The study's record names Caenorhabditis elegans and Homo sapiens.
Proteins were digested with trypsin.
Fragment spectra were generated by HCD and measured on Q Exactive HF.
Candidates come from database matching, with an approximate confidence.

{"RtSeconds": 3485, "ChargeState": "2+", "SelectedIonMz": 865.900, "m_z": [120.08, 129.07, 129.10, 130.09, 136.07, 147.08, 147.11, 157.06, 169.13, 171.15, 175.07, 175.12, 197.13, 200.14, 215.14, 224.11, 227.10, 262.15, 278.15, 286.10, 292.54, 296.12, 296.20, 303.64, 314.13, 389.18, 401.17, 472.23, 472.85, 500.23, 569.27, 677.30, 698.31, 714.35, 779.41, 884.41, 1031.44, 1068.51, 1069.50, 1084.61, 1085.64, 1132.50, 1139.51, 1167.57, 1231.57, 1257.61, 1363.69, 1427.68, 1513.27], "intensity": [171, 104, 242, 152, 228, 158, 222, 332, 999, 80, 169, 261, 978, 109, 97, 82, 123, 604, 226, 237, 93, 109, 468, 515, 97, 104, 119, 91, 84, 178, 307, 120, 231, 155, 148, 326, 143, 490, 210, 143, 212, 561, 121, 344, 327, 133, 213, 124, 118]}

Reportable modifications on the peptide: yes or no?
Yes, namely oxidation on M8.

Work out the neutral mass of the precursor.
1729.785 Da, the result of (m/z minus 1.00728) times 2.

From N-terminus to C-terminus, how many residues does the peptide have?
A total of 15 residues.

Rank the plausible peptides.
SSEPVVTM[Oxidation]SVEYQMK, probability 99%

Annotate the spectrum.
{"y1-H2O+": 129.10, "y1-NH3+": 130.09, "imm(Y)": 136.07, "a2+": 147.08, "y1+": 147.11, "b2-H2O+": 157.06, "b2+": 175.07, "y2+": 278.15, "b3-H2O+": 286.10, "internal SEP-H2O": 296.12, "internal PVV": 296.20, "internal SEP": 314.13, "y3-NH3+": 389.18, "b4+": 401.17, "b5+": 500.23, "y4+": 569.27, "y5+": 698.31, "y12++": 714.35, "y7+": 884.41, "y8+": 1031.44, "y9+": 1132.50, "y10-CH4SO+": 1167.57, "y10+": 1231.57, "y12-CH4SO+": 1363.69, "y12+": 1427.68}

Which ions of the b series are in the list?
b2, b4 and b5.

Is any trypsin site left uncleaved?
Zero missed sites.